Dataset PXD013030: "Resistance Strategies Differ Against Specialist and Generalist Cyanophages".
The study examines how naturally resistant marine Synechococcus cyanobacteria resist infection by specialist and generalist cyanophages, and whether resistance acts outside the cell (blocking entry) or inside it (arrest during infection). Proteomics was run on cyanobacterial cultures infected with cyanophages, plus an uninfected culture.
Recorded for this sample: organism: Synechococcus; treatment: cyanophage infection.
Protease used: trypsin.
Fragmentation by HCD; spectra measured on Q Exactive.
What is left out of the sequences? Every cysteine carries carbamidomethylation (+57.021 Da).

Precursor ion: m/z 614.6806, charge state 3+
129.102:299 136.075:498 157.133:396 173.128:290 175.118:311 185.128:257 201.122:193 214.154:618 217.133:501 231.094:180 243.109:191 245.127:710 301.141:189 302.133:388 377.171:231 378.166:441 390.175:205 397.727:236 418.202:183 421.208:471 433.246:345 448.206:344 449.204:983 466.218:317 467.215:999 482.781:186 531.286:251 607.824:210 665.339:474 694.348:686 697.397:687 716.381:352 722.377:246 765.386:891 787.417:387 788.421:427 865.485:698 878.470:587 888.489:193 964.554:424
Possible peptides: {"RIEAVAGPAVLAYLNER": "99%"}
PTMs: none
Calculated mass: 1841.0159 Da
Mass error: +2.2 ppm
Matched intensity: 36%
Backbone bonds with an ion: 9 of 16
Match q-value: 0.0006
Observed mass: 1841.020 Da
Annotated peaks:
m/z 175.118: y(1)
m/z 418.202: y(3)
m/z 531.286: y(4)
m/z 694.348: y(5)
m/z 765.386: y(6)
m/z 878.470: y(7)
m/z 697.397: b(7)
m/z 397.727: b(8)++
m/z 865.485: b(9)
m/z 433.246: b(9)++
m/z 964.554: b(10)
m/z 482.781: b(10)++
m/z 136.075: immonium Y